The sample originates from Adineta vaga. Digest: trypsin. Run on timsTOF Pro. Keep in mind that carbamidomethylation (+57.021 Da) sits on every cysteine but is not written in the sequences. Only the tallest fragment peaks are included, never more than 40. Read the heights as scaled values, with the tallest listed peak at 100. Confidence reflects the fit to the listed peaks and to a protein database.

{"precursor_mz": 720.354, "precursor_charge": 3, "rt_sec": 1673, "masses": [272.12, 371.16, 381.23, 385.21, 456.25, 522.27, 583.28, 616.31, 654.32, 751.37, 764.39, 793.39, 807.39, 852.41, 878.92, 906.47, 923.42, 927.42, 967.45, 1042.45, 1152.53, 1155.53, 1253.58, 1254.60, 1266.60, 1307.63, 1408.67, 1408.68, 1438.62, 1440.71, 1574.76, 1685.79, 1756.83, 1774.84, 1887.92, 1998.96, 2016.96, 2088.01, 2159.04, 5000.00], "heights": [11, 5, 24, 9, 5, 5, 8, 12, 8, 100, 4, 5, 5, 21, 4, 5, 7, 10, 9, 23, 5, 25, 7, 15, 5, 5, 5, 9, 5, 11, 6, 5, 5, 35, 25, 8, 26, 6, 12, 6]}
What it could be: {"AAELAEAHITGQDTPASDPHK": "99%"}
Formula: C91H143N27O34
Theoretical neutral mass: 2158.0291 Da
Explained intensity: 72%
From protein: Uncharacterized protein (EDS130_LOCUS34954, A0A813QR69)
Protein positions: 14-34
Stretches of unproven order: A7-H8, G11-Q12, S17-D18, P19-K21
Fragment matches: y3 = 381.23 | y5 = 583.28 | y6 = 654.32 | y7 = 751.37 | y8 = 852.41 | y9 = 967.45 | y11 = 1152.53 | y12 = 1253.58 | y15 = 1574.76 | y17 = 1774.84 | y18 = 1887.92 | y19 = 2016.96 | y20 = 2088.01 | b3 = 272.12 | b4 = 385.21 | b5 = 456.25 | b8 = 793.39 | b9 = 906.47 | b13 = 1307.63 | b14 = 1408.67 | y16-H2O = 1685.79 | y17-H2O = 1756.83 | y17-H2O 2+ = 878.92 | y19-H2O = 1998.96 | p = 2159.04 | internal PASD = 371.16